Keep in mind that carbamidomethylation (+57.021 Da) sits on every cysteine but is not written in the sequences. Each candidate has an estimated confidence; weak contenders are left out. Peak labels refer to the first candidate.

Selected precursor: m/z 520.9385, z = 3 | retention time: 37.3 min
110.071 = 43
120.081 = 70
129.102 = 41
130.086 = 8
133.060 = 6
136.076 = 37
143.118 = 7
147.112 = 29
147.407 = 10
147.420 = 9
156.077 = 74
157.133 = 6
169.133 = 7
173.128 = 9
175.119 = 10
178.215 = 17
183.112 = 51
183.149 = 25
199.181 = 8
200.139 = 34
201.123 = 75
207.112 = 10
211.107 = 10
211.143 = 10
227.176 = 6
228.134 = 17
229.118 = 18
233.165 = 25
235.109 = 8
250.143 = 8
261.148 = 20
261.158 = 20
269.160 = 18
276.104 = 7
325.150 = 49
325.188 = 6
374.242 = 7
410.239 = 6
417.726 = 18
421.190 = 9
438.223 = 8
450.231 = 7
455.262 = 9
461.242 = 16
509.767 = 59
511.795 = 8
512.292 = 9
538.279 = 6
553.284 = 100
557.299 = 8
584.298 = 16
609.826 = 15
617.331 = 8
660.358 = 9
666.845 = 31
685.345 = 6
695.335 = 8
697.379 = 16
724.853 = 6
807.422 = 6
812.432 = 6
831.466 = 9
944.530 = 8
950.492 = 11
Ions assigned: 156.077 [y1 +H], 269.160 [y2 +L], 455.262 [y4 +SV], 228.134 [y4(2+)], 584.298 [y5 +E], 697.379 [y6 +L], 417.726 [y7(2+) +H], 461.242 [y8(2+) +S], 509.767 [y9(2+) +P], 553.284 [y10(2+) +S], 609.826 [y11(2+) +I], 666.845 [y12(2+) +N], 229.118 [b2 +EV], 211.107 [b2-H2O], 325.150 [b3-H2O], 201.123 [a2], 110.071 [immonium H]
Call: EVNISPSHLESVLH
Est. probability: 99%
PTMs: none
Calculated mass: 1559.7944 Da
Matched intensity: 47%
Backbone bonds with an ion: 11 of 13
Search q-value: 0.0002
Cleavage: one end was not made by the enzyme

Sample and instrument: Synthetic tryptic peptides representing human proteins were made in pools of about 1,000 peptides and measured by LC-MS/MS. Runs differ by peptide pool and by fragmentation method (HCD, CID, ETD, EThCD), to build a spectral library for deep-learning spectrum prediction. Conditions of this sample: run type: standard; material: synthetic tryptic peptide pool. Mass spectrometer: Orbitrap Fusion ETD. Fragmentation method: HCD. Material: synthetic peptides.